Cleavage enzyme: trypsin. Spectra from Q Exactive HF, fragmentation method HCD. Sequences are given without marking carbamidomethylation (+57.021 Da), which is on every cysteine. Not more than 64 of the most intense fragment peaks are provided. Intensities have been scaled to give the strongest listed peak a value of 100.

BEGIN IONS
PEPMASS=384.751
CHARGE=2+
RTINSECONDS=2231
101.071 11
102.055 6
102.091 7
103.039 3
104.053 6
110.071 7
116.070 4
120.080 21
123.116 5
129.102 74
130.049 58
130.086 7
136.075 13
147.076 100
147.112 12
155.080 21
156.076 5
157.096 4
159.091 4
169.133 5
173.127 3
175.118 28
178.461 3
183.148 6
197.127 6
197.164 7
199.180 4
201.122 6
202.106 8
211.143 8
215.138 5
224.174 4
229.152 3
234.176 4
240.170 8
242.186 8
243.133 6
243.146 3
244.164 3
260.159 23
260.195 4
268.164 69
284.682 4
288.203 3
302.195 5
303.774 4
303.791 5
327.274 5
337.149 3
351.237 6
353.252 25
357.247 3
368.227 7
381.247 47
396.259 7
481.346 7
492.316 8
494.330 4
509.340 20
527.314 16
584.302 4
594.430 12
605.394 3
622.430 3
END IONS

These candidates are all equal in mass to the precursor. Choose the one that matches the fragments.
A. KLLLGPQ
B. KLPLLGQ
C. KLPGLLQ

(C)
Compare the matched b and y ions: 4 for A, 4 for B and 7 for C.

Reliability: highly likely
Assigned peaks:
ion	m/z
y1	147.076
y2	260.159
y5	527.314
b2	242.186
b4	396.259
b5	509.340
b6	622.430
y1-17	130.049
y2-17	243.133
b2-18	224.174
b5-17	492.316
b6-17	605.394
a5	481.346
a6	594.430
internal LPG	268.164
internal LPGL	381.247
Imm-Q	101.071